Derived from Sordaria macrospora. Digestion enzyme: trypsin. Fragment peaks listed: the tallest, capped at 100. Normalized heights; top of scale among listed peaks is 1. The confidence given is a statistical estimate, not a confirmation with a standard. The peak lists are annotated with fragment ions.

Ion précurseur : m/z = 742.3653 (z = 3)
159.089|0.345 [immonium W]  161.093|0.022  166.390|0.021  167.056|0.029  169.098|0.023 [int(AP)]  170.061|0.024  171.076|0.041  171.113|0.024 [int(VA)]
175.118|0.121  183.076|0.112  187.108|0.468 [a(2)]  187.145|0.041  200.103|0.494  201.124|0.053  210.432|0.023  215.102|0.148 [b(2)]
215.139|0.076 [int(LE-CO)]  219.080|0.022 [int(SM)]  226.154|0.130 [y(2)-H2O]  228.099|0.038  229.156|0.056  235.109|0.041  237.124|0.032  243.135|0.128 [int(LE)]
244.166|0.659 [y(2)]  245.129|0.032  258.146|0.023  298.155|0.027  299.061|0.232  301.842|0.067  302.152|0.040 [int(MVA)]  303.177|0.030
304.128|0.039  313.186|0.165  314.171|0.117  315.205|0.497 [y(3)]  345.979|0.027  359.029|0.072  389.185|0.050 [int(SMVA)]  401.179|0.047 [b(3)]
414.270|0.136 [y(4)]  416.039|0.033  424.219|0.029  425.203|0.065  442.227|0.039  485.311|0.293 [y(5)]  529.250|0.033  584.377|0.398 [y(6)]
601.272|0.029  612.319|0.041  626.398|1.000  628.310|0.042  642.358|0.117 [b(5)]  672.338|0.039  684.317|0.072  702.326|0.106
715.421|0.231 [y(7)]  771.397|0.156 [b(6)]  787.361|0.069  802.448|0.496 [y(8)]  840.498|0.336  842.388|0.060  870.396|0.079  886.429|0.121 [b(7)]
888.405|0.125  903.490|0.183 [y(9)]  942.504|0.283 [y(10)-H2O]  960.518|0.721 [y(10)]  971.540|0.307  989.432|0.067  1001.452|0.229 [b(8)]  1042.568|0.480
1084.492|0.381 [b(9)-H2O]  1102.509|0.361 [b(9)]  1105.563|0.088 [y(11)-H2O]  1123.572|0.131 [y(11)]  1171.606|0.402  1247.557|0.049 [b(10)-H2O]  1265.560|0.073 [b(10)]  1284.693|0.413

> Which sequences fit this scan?
DVWKLEDDTYGTSMVAVAPK
How sure: 99%
Another precursor seems to contribute: AQLEAMVDPLIQR, 2+, precursor 742.40. Ions: y(1) 175.12, b(2) 200.10, y(2) 303.18, b(3) 313.19, b(4) 442.23, y(5) 626.40, y(9) 1042.57, y(10) 1171.61, y(11) 1284.69